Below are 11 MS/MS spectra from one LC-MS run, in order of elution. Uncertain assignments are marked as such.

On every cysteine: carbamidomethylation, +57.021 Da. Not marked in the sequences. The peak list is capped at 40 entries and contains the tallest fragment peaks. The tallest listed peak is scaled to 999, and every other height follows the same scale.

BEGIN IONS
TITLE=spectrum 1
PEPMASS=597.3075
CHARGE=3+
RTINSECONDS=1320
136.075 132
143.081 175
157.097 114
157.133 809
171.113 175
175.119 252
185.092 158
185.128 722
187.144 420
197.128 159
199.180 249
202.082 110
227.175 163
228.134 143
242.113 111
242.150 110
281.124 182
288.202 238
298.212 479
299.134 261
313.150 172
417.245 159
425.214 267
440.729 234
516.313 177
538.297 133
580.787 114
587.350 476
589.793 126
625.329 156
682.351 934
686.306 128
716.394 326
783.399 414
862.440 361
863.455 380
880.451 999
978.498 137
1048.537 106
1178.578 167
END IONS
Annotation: none made
Shortlist: none found

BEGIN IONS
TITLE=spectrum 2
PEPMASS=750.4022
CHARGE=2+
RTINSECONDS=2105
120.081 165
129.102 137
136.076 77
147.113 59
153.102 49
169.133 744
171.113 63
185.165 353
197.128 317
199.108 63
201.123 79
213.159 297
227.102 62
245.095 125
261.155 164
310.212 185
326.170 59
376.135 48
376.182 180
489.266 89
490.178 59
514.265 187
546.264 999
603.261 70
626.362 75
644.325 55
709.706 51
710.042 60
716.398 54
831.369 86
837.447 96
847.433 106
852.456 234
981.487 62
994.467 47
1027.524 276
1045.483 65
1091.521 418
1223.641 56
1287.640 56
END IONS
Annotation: [(546.264, "y10^2"), (169.133, "internal PV-CO"), (1091.521, "y10"), (185.165, "a2"), (197.128, "internal PV"), (213.159, "b2"), (1027.524, "y10-CH4SO"), (514.265, "y10-CH4SO^2"), (310.212, "b3"), (376.182, "y4"), (261.155, "y3"), (129.102, "y1-H2O"), (245.095, "internal PM(ox)"), (847.433, "y8"), (489.266, "y5"), (603.261, "internal PM(ox)MNI"), (490.178, "internal PM(ox)MN"), (147.113, "y1"), (1223.641, "y12-CH4SO"), (1287.640, "y12"), (644.325, "y12^2"), (716.398, "y7"), (376.135, "internal PM(ox)M"), (994.467, "y9")]
Shortlist:
#1 VLPVPM(ox)MNIIN(deam)GGK, low, 50%
#2 VLPVPM(ox)MNILN(deam)GGK, low, 50%
I/L variants: identical fragment masses.

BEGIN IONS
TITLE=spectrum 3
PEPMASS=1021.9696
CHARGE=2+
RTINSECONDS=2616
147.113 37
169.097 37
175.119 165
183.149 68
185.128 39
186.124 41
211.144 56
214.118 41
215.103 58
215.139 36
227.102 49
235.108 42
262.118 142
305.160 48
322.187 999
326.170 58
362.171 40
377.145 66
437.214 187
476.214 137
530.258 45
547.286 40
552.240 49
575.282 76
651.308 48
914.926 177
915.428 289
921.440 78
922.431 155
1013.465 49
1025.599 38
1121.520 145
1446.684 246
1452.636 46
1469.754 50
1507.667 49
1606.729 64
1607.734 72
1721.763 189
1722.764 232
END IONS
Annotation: [(322.187, "y2"), (915.428, "y16^2 iso1"), (1722.764, "b16 iso1"), (1721.763, "b16"), (437.214, "y3"), (914.926, "y16^2"), (175.119, "y1"), (922.431, "b8"), (1121.520, "y10"), (262.118, "internal FN"), (476.214, "b4"), (921.440, "y8"), (575.282, "b5"), (1607.734, "b15 iso1"), (183.149, "internal PL-CO"), (377.145, "internal DFN"), (1606.729, "b15"), (215.103, "b2"), (211.144, "internal PL"), (552.240, "y4"), (1013.465, "precursor-NH3^2"), (305.160, "y2-NH3"), (651.308, "y5"), (214.118, "internal NV"), (186.124, "internal NV-CO"), (362.171, "b3"), (547.286, "a5")]
Shortlist:
#1 VDFNVPLDAEGNVVDDFR plus a sodium ion in place of a proton (+21.982 Da), site not determined, high, 90%

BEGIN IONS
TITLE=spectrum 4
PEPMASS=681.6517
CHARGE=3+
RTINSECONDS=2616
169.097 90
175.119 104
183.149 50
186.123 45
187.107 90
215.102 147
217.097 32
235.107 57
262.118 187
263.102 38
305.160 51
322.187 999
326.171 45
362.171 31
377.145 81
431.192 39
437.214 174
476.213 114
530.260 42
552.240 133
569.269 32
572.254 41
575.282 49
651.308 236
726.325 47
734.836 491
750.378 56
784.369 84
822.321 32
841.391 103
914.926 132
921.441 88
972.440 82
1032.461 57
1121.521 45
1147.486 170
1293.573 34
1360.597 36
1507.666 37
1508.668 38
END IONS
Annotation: [(322.187, "y2"), (734.836, "y13^2"), (651.308, "y5"), (262.118, "internal FN"), (437.214, "y3"), (215.102, "b2"), (552.240, "y4"), (914.926, "y16^2"), (476.213, "b4"), (175.119, "y1"), (841.391, "y15^2"), (187.107, "a2"), (921.441, "y8"), (784.369, "y14^2"), (972.440, "y17^2"), (377.145, "internal DFN"), (235.107, "internal DF-CO"), (750.378, "y6"), (305.160, "y2-NH3"), (575.282, "b5"), (726.325, "y13-NH3^2"), (1121.521, "y10"), (263.102, "internal DF"), (1293.573, "b12"), (362.171, "b3")]
Shortlist:
#1 VDFNVPLDAEGNVVDDFR, carrying a sodium ion in place of a proton (+21.982 Da) at an undetermined site, high, 90%

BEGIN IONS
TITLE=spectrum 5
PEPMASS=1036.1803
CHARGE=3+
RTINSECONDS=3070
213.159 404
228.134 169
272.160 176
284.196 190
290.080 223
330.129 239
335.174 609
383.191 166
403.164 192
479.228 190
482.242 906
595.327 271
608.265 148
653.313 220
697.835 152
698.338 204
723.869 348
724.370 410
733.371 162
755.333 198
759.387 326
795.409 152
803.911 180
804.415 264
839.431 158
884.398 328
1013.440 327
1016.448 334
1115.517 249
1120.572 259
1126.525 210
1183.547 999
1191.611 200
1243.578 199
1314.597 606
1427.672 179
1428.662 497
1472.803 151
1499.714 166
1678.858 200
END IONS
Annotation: [(1183.547, "y10"), (482.242, "y4"), (335.174, "y3"), (1314.597, "y11"), (724.370, "y6"), (213.159, "b2"), (723.869, "b16-H2O^2"), (884.398, "y7"), (1013.440, "y8"), (759.387, "b17-H2O^2"), (595.327, "y5"), (804.415, "b18^2 iso1"), (1120.572, "b12"), (290.080, "internal EC"), (1126.525, "y9"), (1191.611, "b13"), (403.164, "internal LEC"), (284.196, "b3"), (803.911, "b18^2"), (1427.672, "y12"), (272.160, "internal VAT"), (228.134, "internal GVA"), (839.431, "b19^2")]
Shortlist:
#1 VIAETGAGQHGVATATAAALMGLECEIFMGK via the M+2 peak, very high, 99%
Elemental formula: C133H218N36O43S3
Backbone bonds with an ion: 15 of 30

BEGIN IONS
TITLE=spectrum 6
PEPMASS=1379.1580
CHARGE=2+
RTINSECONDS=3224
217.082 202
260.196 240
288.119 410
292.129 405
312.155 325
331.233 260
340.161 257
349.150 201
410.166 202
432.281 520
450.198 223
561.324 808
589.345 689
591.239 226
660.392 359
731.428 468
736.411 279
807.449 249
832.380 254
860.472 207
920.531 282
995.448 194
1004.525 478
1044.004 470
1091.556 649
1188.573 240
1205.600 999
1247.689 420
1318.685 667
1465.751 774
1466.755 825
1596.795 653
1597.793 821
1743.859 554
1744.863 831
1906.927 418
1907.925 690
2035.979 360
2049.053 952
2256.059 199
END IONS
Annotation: [(1205.600, "y12"), (1744.863, "y16 iso1"), (1466.755, "y14 iso1"), (1597.793, "y15 iso1"), (561.324, "y5"), (1465.751, "y14"), (1907.925, "y17 iso1"), (1318.685, "y13"), (1596.795, "y15"), (1091.556, "y11"), (1743.859, "y16"), (432.281, "y4"), (1004.525, "y10"), (731.428, "y7"), (1906.927, "y17"), (288.119, "internal SEA"), (292.129, "internal YQ"), (660.392, "y6"), (312.155, "b3-H2O"), (331.233, "y3"), (832.380, "b8-H2O"), (260.196, "y2"), (1188.573, "y12-NH3"), (450.198, "internal TGYQ"), (860.472, "y8"), (217.082, "internal SE"), (349.150, "internal GYQ"), (995.448, "b9-H2O")]
Shortlist:
#1 LSEATGYQYFMFLNSGSEAVETALK via the M+1 peak, high, 95%
Elemental formula: C124H186N28O41S
Backbone bonds with an ion: 15 of 24

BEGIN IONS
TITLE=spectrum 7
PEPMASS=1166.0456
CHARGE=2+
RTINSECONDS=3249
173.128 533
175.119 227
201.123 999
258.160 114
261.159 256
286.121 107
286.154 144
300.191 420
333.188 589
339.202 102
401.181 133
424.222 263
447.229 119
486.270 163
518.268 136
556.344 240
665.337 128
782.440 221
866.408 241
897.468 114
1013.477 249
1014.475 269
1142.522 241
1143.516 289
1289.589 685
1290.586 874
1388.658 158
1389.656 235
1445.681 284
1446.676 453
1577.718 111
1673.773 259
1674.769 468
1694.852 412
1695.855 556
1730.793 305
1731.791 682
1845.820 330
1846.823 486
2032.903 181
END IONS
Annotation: [(201.123, "b2"), (1290.586, "y11 iso1"), (1289.589, "y11"), (333.188, "y3"), (173.128, "a2"), (1846.823, "y17 iso1"), (1674.769, "y15 iso1"), (1446.676, "y13 iso1"), (300.191, "b3"), (1845.820, "y17"), (1730.793, "y16"), (1143.516, "y10 iso1"), (1445.681, "y13"), (1014.475, "y9 iso1"), (1673.773, "y15"), (1013.477, "y9"), (866.408, "y8"), (1142.522, "y10"), (1389.656, "y12 iso1"), (175.119, "y1"), (486.270, "b4"), (1388.658, "y12"), (286.154, "internal VW"), (518.268, "y5"), (401.181, "internal VWN(deam)"), (665.337, "y6"), (447.229, "y4"), (258.160, "internal VW-CO"), (286.121, "internal GPM")]
Shortlist:
#1 TVVWN(deam)GPMGVFEFSNFANGTR, high, 90%
Elemental formula: C106H151N27O31S
Backbone bonds with an ion: 16 of 20

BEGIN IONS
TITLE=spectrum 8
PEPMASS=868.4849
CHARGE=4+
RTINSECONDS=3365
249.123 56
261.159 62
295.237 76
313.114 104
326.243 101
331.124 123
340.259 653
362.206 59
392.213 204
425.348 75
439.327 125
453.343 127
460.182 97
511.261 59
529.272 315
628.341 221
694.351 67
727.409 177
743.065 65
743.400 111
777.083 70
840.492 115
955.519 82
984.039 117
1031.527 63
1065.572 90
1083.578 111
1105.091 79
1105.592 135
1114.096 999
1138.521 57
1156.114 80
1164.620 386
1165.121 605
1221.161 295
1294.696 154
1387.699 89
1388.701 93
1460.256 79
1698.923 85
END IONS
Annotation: [(1114.096, "y20^2"), (340.259, "b3"), (1165.121, "y21^2 iso1"), (1164.620, "y21^2"), (529.272, "y5"), (1221.161, "y22^2"), (628.341, "y6"), (392.213, "y4"), (727.409, "y7"), (1294.696, "y23^2"), (1105.592, "y20-NH3^2"), (453.343, "b4"), (439.327, "internal LLIV"), (331.124, "internal DNT"), (984.039, "y18^2"), (840.492, "y8"), (743.400, "y20^3 iso1"), (1083.578, "y11"), (313.114, "internal DNT-H2O"), (326.243, "internal LIV"), (1065.572, "y19^2"), (955.519, "y9"), (1156.114, "y21-NH3^2"), (1105.091, "y20-H2O^2"), (425.348, "a4"), (743.065, "y20^3"), (261.159, "internal FL"), (511.261, "y5-H2O"), (362.206, "internal TFL"), (249.123, "internal TF")]
Shortlist:
#1 ILLIVDNTFLTPYFQRPLELGADIVVHSGTK via the M+1 peak, high, 95%
#2 ILLIVDN(deam)TFLTPYFQRPLELGADIVVHSGTK, very low, 5%
Either deamidation, or the instrument picked a heavier isotope.
Elemental formula: C162H257N39O45
Backbone bonds with an ion: 15 of 30

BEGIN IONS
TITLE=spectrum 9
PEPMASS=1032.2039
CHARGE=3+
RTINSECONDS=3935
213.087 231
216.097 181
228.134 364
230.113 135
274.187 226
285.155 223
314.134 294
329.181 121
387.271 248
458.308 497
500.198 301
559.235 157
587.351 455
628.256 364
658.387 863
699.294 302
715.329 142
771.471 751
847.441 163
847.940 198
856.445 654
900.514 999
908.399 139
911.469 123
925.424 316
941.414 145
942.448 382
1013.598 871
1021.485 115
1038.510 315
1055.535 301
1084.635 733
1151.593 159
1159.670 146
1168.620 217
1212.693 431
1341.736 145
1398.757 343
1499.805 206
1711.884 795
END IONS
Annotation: [(900.514, "y8"), (1013.598, "y9"), (658.387, "y6"), (1711.884, "y16"), (771.471, "y7"), (1084.635, "y10"), (856.445, "y16^2"), (458.308, "y4"), (587.351, "y5"), (1212.693, "y11"), (228.134, "b2"), (628.256, "internal PDTGEQ"), (1398.757, "y13"), (500.198, "internal PDTGE"), (314.134, "internal PDT"), (387.271, "y3"), (213.087, "internal PD"), (274.187, "y2"), (285.155, "b3"), (1168.620, "b11"), (1499.805, "y14"), (847.940, "y16-NH3^2"), (216.097, "internal SQ"), (847.441, "y16-H2O^2"), (1151.593, "b11-NH3"), (1341.736, "y12"), (911.469, "y17-H2O^2")]
Shortlist:
#1 NLGVDTENLIVSQPDTGEQALEIAEALVR, moderate, 70%

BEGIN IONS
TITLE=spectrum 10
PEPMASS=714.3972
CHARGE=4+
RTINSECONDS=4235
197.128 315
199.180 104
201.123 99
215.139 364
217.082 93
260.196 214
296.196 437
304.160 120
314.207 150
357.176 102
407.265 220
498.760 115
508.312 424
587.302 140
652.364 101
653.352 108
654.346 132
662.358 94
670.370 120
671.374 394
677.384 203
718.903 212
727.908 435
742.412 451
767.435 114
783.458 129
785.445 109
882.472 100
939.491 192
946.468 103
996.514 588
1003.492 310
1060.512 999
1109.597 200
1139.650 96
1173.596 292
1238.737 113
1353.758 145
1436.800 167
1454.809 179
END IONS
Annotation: [(1060.512, "y10"), (996.514, "y10-CH4SO"), (742.412, "y6"), (296.196, "b3-H2O"), (727.908, "b13^2"), (508.312, "y4"), (671.374, "y5"), (215.139, "b2"), (197.128, "b2-H2O"), (1003.492, "y9"), (1173.596, "y11"), (407.265, "y3"), (260.196, "y2"), (718.903, "b13-H2O^2"), (677.384, "b12^2"), (1109.597, "y11-CH4SO"), (939.491, "y9-CH4SO"), (1454.809, "b13"), (1436.800, "b13-H2O"), (314.207, "b3"), (1353.758, "b12"), (587.302, "y11^2"), (654.346, "y5-NH3"), (783.458, "b7"), (670.370, "b6"), (1238.737, "b11"), (653.352, "y18^3"), (946.468, "y8"), (357.176, "internal IEN"), (652.364, "b6-H2O"), (882.472, "y8-CH4SO"), (201.123, "internal TV"), (217.082, "internal DT")]
Shortlist:
#1 ITVIENLLDKVDTLIIGGGM(ox)AYTFLK via the M+1 peak, very high, 99%
Elemental formula: C131H217N29O39S
Backbone bonds with an ion: 17 of 25

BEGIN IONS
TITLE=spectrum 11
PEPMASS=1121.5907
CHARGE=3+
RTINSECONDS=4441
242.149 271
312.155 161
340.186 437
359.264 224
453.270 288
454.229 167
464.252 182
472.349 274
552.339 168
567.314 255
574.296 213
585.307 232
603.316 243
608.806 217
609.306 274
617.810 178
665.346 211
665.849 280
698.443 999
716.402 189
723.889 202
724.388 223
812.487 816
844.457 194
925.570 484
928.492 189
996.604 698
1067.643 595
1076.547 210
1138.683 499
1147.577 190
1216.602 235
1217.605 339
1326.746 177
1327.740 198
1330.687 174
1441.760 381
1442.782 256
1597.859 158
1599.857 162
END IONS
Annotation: [(698.443, "y6"), (812.487, "y7"), (996.604, "y9"), (1067.643, "y10"), (1138.683, "y11"), (925.570, "y8"), (340.186, "internal PEL"), (1441.760, "y14"), (1217.605, "b11-H2O iso1"), (453.270, "internal PELL"), (472.349, "y4"), (242.149, "b2"), (603.316, "b5"), (1216.602, "b11-H2O"), (585.307, "b5-H2O"), (359.264, "y3"), (1076.547, "b9"), (1327.740, "y13 iso1"), (844.457, "b7"), (1147.577, "b10"), (716.402, "b6"), (1326.746, "y13"), (552.339, "internal PELLV"), (454.229, "internal INPE"), (1597.859, "y16")]
Shortlist:
#1 QILM(ox)TLQTMASLVETSGVDGMAAAINPELLVK via the M+2 peak, very high, 99%
Elemental formula: C145H250N36O48S3
Backbone bonds with an ion: 17 of 31

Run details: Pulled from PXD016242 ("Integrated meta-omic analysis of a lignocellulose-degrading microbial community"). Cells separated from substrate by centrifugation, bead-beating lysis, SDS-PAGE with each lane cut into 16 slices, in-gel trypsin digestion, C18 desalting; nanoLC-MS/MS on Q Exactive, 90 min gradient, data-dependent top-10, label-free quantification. Sample conditions: organism: SEM1b microbial consortium (Ruminiclostridium thermocellum, Coprothermobacter proteolyticus, Methanothermobacter thermautotrophicus and others); material: cells from culture; medium: spruce cellulose medium; time: 18 h. Peptides were produced with trypsin as the protease. Instrument used: Q Exactive. Fragmentation used: HCD.